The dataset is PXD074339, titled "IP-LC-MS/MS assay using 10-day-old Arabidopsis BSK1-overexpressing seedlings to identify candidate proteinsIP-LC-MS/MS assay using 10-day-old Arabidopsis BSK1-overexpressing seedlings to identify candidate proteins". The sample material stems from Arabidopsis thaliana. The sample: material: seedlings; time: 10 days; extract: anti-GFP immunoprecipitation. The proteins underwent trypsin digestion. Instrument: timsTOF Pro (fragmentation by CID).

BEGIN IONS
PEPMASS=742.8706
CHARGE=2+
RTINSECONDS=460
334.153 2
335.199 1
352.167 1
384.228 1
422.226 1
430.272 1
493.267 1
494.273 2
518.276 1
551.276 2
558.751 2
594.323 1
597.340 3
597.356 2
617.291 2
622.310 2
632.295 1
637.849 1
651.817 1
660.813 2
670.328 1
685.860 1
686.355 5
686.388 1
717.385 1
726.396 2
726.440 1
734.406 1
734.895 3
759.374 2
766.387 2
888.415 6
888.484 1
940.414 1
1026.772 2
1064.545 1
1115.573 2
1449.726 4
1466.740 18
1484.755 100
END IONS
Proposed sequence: NPSAKVEHEASTSK [strong, 90%]
Modifications: none
Formula: C61H101N19O24
Theoretical neutral mass: 1483.7267 Da
Precursor mass error: -0.0 ppm
Cleavages seen: 8 of 13
Measured neutral mass: 1483.727 Da
Residues the ladder does not order: P2-A4, K5-V6, T12-K14
Fragment matches: y3 at 335.199, y4 at 422.226, y5 at 493.267, y6 at 622.310, y7 at 759.374, y8 at 888.415, y10 at 1115.573, y13^2+ at 685.860, b6 at 597.340, b7 at 726.396, b4-H2O at 352.167, b12-H2O^2+ at 617.291, b13-H2O^2+ at 660.813, p at 1484.755